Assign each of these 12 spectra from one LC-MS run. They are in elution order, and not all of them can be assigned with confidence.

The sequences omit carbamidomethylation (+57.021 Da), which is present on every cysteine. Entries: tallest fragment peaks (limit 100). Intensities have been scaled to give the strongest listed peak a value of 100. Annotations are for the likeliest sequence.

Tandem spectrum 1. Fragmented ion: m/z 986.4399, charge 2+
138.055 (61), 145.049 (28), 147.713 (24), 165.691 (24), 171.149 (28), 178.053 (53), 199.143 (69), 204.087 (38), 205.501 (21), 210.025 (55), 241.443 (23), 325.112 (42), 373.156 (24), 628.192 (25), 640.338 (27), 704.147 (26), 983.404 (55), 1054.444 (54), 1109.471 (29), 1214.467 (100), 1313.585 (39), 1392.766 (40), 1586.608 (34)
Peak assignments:
983.40: y11
1054.44: y12
1214.47: y13
1586.61: y17
199.14: b2
640.34: b7-H2O
171.15: a2
Possible identities:
1) VVVSGSEVCAGSSDSSSGSGR selected as M+1: 90%
Elemental formula: C75H127N25O35S; Bonds covered: 5 of 20

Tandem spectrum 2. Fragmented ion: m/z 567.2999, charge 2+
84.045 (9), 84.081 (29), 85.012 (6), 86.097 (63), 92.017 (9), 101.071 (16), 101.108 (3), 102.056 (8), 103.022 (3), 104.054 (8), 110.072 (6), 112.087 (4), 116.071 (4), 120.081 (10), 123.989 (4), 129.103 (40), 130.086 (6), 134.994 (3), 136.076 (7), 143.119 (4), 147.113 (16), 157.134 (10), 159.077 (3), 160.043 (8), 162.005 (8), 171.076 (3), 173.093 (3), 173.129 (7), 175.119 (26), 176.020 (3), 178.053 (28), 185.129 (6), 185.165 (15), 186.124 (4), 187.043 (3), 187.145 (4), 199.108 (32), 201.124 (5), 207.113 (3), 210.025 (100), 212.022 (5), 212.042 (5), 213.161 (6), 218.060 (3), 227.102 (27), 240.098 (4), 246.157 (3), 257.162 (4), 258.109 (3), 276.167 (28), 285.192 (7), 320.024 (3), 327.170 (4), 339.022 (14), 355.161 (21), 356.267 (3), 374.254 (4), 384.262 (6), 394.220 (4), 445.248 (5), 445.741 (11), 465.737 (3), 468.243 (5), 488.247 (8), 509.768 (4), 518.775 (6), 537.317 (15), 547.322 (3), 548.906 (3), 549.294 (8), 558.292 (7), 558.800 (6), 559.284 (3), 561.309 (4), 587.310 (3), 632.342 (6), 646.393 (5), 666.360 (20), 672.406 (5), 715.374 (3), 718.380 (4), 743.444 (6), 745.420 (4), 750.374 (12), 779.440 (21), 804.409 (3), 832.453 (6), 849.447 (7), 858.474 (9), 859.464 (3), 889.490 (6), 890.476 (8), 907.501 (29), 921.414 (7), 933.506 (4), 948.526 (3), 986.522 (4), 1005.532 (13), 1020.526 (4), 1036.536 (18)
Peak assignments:
175.12: y1
374.25: y3
537.32: y4
666.36: y5
779.44: y6
907.50: y7
1036.54: y8
518.78: y8++
227.10: b2
355.16: b3
468.24: b4
889.49: y7-H2O
890.48: y7-NH3
445.25: y7-H2O++
445.74: y7-NH3++
509.77: y8-H2O++
199.11: a2
327.17: a3
558.29: precursor-H2O++
84.05: E-H2O immonium
84.08: K-NH3 immonium
86.10: L/I immonium
101.07: Q immonium
101.11: K immonium
102.06: E immonium
112.09: R-NH3 immonium
136.08: Y immonium
Possible identities:
1) PEQLEYAKR: 99%
Elemental formula: C50H80N14O16; Bonds covered: 7 of 8; Protein match: Oleosin 21.2 kDa (At5g40420, Q39165); Protein positions: 139-147; Taxon: Arabidopsis thaliana

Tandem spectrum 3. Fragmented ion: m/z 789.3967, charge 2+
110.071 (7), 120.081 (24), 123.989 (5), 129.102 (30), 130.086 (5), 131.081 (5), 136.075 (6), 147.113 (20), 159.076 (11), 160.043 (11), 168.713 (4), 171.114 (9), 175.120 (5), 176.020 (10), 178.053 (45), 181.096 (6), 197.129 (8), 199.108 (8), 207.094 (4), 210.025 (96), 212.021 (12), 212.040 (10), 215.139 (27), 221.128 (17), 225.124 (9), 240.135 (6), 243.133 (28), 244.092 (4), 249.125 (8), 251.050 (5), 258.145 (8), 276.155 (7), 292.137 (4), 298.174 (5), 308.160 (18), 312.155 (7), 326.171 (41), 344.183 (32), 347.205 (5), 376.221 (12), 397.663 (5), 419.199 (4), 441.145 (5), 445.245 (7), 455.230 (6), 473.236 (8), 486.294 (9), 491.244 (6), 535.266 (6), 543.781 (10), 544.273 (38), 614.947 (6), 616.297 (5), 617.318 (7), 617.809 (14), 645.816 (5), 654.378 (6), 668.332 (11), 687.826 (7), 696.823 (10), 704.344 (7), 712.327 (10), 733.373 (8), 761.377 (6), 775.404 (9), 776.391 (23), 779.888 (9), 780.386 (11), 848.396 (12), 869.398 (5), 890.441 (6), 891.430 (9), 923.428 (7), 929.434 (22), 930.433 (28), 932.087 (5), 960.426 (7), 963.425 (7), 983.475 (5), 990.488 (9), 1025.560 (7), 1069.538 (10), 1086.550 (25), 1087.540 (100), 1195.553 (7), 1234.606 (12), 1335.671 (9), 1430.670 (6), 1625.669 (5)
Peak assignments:
147.11: y1
376.22: y3
776.39: y6
891.43: y7
990.49: y8
1234.61: y10
617.81: y10++
1335.67: y11
668.33: y11++
243.13: b2
344.18: b3
491.24: b4
1087.54: b9
544.27: b9++
129.10: y1-H2O
130.09: y1-NH3
258.15: y2-NH3
225.12: b2-H2O
326.17: b3-H2O
473.24: b4-H2O
1069.54: b9-H2O
535.27: b9-H2O++
215.14: a2
780.39: precursor-H2O++
197.13: int PV
221.13: int TF-CO
249.13: int TF
312.16: int PVD
445.25: int TFPV
712.33: int PVDERN(deam)
120.08: F immonium
Possible identities:
1) ELTFPVDERN(deam)TQK: 60%
2) ELTFPVDERNTQ(deam)K: 35%
Same sequence; the site is what is uncertain.

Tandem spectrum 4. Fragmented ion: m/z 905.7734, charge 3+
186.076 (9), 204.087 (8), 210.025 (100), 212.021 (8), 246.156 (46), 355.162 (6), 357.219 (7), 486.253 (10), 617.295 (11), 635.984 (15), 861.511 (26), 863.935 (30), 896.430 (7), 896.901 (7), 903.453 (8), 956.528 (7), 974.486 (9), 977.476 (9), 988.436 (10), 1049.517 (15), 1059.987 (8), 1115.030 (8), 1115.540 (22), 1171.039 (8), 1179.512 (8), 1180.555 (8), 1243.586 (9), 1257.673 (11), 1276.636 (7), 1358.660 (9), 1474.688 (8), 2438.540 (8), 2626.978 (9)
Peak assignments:
246.16: y2
903.45: y8
974.49: y9
1358.66: y13
863.94: y17++
1049.52: y21++
1115.03: y22++
357.22: b3
486.25: b4
617.30: b5
988.44: b9
1171.04: y23-NH3++
1115.54: y22++ iso1
Possible identities:
1) VEKEMGAQDPASIAANQAGKEEVDAR selected as M+1: 90%
Elemental formula: C111H184N34O43S; Bonds covered: 8 of 25

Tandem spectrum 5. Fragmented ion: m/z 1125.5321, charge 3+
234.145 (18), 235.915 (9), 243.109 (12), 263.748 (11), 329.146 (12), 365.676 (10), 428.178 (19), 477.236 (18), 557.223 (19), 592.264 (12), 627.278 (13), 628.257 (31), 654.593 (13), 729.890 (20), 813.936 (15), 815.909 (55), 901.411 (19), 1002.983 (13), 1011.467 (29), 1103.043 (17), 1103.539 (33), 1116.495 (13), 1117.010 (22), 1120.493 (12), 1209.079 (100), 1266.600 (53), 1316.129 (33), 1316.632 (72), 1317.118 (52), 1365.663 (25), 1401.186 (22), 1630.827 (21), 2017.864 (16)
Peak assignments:
729.89: y14++
1630.83: y16
815.91: y16++
1002.98: y20++
1103.04: y22++
1209.08: y24++
1266.60: y25++
1316.13: y26++
1365.66: y27++
1401.19: y28++
428.18: b4-NH3
557.22: b5-NH3
627.28: b6-H2O
628.26: b6-NH3
329.15: int QEA
1103.54: y22++ iso1
1316.63: y26++ iso1
Possible identities:
1) QSTQEAVVDPDVTATSN(deam)GDASAETRGPLTTAQR: 90%
Elemental formula: C136H224N42O58; Bonds covered: 9 of 32

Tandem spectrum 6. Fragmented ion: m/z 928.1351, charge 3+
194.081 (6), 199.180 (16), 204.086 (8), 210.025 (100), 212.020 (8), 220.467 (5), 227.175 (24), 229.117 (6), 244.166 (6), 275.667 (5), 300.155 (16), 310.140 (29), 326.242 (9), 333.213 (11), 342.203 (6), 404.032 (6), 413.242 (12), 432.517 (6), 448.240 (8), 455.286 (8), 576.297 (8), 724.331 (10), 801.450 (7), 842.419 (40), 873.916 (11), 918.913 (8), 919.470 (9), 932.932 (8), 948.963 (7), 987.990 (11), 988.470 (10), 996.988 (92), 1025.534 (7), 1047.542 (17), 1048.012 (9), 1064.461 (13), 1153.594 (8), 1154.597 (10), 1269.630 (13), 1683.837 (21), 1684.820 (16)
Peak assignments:
333.21: y3
448.24: y4
576.30: y5
801.45: y7
1269.63: y11
1683.84: y15
842.42: y15++
996.99: y18++
227.18: b2
326.24: b3
455.29: b4
988.47: y18-NH3++
199.18: a2
229.12: int VE
300.16: int VEA
310.14: int PPD
342.20: int IVE
413.24: int IVEA
Possible identities:
1) LIVEAYTPPDPGPYPQDQPKQN(deam)SVK: 90%
Elemental formula: C126H192N30O41; Bonds covered: 10 of 24

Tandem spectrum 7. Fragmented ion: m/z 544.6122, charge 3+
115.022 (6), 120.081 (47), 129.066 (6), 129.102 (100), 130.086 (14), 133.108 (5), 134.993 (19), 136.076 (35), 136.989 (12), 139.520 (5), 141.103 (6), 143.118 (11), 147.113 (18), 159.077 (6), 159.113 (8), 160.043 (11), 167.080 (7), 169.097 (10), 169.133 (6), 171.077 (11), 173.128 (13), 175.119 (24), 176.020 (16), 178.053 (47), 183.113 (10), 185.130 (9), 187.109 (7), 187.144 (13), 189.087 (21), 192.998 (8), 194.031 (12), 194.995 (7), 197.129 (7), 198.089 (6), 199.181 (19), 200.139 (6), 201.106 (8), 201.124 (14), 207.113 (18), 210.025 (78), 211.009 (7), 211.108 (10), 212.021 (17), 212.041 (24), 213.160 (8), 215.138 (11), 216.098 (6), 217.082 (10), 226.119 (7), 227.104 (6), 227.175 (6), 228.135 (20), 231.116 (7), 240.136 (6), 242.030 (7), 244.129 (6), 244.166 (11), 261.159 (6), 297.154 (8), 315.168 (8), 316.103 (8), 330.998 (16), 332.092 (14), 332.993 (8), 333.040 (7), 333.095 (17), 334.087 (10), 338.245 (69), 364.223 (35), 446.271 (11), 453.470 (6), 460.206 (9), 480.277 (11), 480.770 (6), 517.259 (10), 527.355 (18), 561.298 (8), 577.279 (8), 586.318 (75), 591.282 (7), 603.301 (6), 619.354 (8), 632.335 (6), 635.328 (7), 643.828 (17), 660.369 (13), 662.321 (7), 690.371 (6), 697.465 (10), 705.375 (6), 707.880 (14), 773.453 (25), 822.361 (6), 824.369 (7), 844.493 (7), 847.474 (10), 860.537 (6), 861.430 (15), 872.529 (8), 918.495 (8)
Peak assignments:
175.12: y1
577.28: y4
480.28: y7++
586.32: y9++
643.83: y10++
707.88: y11++
217.08: b2
460.21: b4
189.09: a2
Possible identities:
1) SEKDPDRILEICR selected as M+1: 90%
Elemental formula: C67H115N21O24S; Bonds covered: 6 of 12

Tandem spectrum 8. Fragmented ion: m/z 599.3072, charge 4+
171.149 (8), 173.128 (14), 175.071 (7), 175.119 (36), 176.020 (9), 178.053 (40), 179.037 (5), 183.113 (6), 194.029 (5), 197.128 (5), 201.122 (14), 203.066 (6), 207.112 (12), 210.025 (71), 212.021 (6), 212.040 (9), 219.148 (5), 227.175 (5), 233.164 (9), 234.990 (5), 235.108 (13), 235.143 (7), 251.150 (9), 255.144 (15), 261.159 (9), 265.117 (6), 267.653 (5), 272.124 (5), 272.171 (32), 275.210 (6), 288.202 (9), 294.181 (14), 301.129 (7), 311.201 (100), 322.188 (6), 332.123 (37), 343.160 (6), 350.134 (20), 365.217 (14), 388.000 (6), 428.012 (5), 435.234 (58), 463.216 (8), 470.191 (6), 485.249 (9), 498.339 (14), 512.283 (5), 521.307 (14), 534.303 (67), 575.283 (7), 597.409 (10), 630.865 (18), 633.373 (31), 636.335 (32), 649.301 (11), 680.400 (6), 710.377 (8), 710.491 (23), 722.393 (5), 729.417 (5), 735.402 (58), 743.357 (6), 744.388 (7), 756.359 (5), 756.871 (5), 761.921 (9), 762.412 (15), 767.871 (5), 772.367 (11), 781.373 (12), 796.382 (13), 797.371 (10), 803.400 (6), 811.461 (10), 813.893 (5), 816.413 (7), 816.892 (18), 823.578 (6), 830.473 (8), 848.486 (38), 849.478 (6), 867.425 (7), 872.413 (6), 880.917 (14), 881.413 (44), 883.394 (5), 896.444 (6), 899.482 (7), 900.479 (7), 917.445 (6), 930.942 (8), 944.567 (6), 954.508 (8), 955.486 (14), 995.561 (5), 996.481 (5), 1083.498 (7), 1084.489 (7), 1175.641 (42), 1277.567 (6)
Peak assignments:
175.12: y1
272.17: y2
435.23: y3
534.30: y4
267.65: y4++
633.37: y5
762.41: y6
955.49: y17++
744.39: y20+++
235.11: b2
485.25: b4
781.37: b14++
816.89: b15++
881.41: b16++
930.94: b17++
255.14: y2-NH3
772.37: b14-H2O++
872.41: b16-H2O++
207.11: a2
322.19: int AIH
343.16: int PSGT
Possible identities:
1) YAIHYDKN(deam)GRPSGTAEVVYPR: 85%
2) something unlisted: 15%
Elemental formula: C107H160N30O33; Bonds covered: 10 of 20

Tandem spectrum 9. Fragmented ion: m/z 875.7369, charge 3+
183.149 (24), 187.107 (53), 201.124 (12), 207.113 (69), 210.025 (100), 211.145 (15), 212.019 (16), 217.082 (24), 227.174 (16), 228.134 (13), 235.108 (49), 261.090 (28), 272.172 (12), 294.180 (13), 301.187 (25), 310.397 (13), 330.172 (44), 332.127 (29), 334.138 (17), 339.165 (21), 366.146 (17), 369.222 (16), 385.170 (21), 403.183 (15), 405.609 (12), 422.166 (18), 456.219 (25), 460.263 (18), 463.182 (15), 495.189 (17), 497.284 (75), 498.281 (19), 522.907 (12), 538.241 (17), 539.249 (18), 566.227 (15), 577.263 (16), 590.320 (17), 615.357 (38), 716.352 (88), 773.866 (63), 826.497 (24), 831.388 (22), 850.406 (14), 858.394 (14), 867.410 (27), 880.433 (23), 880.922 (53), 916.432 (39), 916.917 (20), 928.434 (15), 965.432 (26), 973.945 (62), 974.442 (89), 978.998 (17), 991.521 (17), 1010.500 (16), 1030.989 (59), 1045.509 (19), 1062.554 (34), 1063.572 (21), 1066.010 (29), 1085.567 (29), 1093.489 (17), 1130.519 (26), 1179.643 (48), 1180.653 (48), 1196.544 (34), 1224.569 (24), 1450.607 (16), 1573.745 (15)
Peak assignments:
272.17: y2
369.22: y3
497.28: y4
716.35: y12++
773.87: y13++
831.39: y14++
880.92: y15++
916.43: y16++
973.95: y17++
1066.01: y19++
1130.52: y20++
235.11: b2
366.15: b3
495.19: b4
566.23: b5
965.43: y17-NH3++
207.11: a2
332.13: int MEA
974.44: y17++ iso1
Possible identities:
1) SFMEAIDAVDN(deam)GINRYDTDQPPR: 98%
Elemental formula: C111H169N31O41S; Bonds covered: 13 of 22

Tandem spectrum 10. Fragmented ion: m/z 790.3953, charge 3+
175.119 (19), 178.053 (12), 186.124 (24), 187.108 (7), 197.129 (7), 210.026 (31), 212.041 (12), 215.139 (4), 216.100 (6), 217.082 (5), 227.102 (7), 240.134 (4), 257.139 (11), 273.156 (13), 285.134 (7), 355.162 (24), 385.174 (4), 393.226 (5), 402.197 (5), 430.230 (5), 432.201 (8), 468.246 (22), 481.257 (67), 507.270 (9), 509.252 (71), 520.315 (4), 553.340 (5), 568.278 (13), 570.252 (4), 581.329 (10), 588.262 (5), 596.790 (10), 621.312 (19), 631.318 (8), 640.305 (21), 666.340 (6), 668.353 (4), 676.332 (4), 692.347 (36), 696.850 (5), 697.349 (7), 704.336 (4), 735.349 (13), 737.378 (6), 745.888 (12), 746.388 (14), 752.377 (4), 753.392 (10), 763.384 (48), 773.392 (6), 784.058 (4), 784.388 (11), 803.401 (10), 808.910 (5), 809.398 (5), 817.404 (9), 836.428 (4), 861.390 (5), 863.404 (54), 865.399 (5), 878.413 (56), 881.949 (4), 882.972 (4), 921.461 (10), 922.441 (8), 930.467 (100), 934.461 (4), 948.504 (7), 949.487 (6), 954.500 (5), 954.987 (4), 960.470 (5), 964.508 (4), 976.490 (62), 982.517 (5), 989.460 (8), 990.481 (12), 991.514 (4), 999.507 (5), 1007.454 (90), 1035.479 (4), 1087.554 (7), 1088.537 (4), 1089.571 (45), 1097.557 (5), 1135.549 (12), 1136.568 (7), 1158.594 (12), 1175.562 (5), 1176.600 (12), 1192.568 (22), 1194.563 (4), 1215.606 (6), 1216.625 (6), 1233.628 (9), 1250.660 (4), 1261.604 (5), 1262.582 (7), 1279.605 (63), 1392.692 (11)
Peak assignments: nothing assigned
Possible identities: no peptide assigned

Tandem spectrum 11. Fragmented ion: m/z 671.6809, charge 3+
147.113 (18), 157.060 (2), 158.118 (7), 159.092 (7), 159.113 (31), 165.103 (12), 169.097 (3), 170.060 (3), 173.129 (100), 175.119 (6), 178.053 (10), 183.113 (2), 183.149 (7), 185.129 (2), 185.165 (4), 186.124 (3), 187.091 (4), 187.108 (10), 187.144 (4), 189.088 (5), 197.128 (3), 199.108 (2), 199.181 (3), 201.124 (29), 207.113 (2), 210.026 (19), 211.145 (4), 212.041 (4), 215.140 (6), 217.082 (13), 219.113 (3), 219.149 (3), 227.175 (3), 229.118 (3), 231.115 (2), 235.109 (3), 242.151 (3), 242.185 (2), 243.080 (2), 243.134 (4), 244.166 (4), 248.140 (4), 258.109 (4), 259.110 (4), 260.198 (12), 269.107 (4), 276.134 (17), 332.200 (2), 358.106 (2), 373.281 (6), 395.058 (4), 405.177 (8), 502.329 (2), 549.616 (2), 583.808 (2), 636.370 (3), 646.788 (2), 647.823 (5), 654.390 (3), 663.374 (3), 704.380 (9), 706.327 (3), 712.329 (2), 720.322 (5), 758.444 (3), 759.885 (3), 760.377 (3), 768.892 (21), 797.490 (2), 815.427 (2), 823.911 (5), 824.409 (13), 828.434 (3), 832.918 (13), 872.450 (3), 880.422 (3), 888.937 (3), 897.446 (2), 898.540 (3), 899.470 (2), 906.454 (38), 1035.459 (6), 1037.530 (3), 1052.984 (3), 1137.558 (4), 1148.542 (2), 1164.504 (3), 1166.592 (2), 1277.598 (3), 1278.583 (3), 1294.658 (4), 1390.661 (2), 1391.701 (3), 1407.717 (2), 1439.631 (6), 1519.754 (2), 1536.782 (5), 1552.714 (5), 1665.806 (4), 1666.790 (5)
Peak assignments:
147.11: y1
260.20: y2
373.28: y3
187.14: y3++
502.33: y4
1294.66: y10
647.82: y10++
1407.72: y11
704.38: y11++
1536.78: y12
768.89: y12++
832.92: y13++
906.45: y14++
201.12: b2
242.19: y2-H2O
1519.75: y12-NH3
759.89: y12-H2O++
760.38: y12-NH3++
823.91: y13-H2O++
824.41: y13-NH3++
897.45: y14-H2O++
183.11: b2-H2O
173.13: a2
199.18: int LL-CO
215.14: int EL-CO
219.11: int AF
227.18: int LL
243.13: int EL
248.14: int FQ-CO
258.11: int QE
276.13: int FQ
405.18: int FQE
Possible identities:
1) TVFQELEECRAFELLK selected as M+1: 99%
Elemental formula: C90H142N22O28S; Bonds covered: 9 of 15

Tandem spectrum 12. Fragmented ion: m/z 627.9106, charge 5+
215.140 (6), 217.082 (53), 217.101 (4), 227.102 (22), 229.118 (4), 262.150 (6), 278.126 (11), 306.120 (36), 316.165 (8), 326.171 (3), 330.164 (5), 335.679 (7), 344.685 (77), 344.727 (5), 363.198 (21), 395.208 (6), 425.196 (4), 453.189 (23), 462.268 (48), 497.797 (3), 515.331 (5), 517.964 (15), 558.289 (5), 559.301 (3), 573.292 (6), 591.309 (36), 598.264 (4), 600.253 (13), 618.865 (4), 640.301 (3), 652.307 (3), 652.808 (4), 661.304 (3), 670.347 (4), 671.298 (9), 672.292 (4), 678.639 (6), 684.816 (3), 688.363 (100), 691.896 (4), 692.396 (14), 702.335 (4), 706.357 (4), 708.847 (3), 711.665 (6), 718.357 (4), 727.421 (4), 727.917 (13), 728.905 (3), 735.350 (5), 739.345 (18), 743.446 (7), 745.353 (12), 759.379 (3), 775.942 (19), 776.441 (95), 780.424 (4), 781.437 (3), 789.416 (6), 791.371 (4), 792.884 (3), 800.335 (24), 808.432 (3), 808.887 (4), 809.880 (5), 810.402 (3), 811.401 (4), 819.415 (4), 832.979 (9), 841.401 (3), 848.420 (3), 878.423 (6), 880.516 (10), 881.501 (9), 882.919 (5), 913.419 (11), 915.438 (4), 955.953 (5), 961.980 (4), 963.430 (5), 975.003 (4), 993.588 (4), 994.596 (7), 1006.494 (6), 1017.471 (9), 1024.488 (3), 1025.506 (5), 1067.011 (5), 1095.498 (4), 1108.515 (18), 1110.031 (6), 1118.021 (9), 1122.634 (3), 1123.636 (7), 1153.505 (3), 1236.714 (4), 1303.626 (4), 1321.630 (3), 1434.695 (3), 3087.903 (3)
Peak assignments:
262.15: y2
363.20: y3
462.27: y4
591.31: y5
688.36: y6
344.69: y6++
789.42: y7
395.21: y7++
759.38: y13++
306.12: b3
453.19: b4
227.10: b4++
600.25: b5
671.30: b6
800.34: b7
913.42: b8
684.82: b12++
809.88: b14++
878.42: b15++
640.30: b16+++
1017.47: b17++
678.64: b17+++
1067.01: b18++
711.67: b18+++
745.35: b19+++
573.29: y5-H2O
670.35: y6-H2O
335.68: y6-H2O++
1108.52: b19-H2O++
278.13: a3
425.20: a4
215.14: int TI
229.12: int DL
326.17: int LPD
330.16: int EVT
706.36: int PDKDLH
Possible identities:
1) AN(-nh3)HFFAELPDKDLHHYDVTITPEVTSR: 70%
2) something unlisted: 30%

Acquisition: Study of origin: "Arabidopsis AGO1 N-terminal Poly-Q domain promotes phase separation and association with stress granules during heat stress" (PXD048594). Material from Arabidopsis thaliana was analysed. GFP-AGO1 was immunoprecipitated from Arabidopsis seedlings after 1 h heat stress at 37°C and its interacting proteins were identified by mass spectrometry. Enrichment was measured against Col-0 and GFP-only control IPs. Conditions of this sample: material: seedlings, GFP immunoprecipitate. Digestion of the proteins employed trypsin. Run on Q Exactive Plus.